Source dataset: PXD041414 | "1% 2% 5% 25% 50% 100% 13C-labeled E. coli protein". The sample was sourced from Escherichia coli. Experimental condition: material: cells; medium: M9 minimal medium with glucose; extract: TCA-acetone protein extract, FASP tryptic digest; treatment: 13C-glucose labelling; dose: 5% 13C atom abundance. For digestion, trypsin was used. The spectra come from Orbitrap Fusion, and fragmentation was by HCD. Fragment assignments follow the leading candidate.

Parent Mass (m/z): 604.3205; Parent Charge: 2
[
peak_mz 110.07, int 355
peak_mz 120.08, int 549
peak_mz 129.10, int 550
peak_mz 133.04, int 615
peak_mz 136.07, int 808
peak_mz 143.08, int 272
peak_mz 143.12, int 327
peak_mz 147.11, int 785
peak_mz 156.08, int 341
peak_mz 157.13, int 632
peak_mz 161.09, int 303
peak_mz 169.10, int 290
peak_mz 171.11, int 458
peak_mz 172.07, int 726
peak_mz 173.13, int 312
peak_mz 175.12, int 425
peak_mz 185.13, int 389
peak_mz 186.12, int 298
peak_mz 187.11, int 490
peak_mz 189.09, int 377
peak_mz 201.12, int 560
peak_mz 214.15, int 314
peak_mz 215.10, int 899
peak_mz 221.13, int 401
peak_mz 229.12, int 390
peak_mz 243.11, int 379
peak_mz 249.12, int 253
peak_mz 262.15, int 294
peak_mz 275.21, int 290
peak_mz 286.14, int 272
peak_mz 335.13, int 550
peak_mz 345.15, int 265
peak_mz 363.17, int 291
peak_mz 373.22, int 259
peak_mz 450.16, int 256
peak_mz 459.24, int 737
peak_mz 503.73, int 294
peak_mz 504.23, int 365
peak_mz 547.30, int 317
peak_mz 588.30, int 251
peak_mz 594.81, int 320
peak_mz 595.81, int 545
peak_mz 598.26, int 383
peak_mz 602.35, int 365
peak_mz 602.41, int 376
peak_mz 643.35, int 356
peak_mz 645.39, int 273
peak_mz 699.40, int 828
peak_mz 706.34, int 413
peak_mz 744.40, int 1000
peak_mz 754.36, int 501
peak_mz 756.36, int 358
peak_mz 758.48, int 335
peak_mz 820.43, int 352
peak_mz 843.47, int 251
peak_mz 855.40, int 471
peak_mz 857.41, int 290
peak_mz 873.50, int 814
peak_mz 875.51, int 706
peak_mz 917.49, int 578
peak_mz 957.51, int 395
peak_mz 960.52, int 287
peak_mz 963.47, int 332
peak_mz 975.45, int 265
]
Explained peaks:
129.10  y1-H2O+
136.07  immonium Y
147.11  y1+
172.07  b2+
275.21  y2+
335.13  b3+
450.16  b4+
547.30  y9++
595.81  precursor-NH3++
645.39  y5+
758.48  y6+
873.50  y7+
First choice: NGYDLEQLKK
Est. probability: 99%
Lower-ranked matches: none found
Modifications: none
Calculated mass: 1206.6245 Da
Matched intensity: 23%
Backbone bonds with an ion: 7 of 9
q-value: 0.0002
From protein: Imidazole glycerol phosphate synthase subunit HisF (hisF, P60665)
Protein positions: 186-195
Species: Escherichia coli
Order not fixed by the main ion series: E6-L8
Likely interfering peptide: FTNVTNGVTPR, charge 2, m/z 603.32; its peaks: y1+ 175.12, b2+ 249.12, b3+ 363.17, y3+ 373.22, y6+ 643.35, y7+ 744.40, y8+ 843.47, y9+ 957.51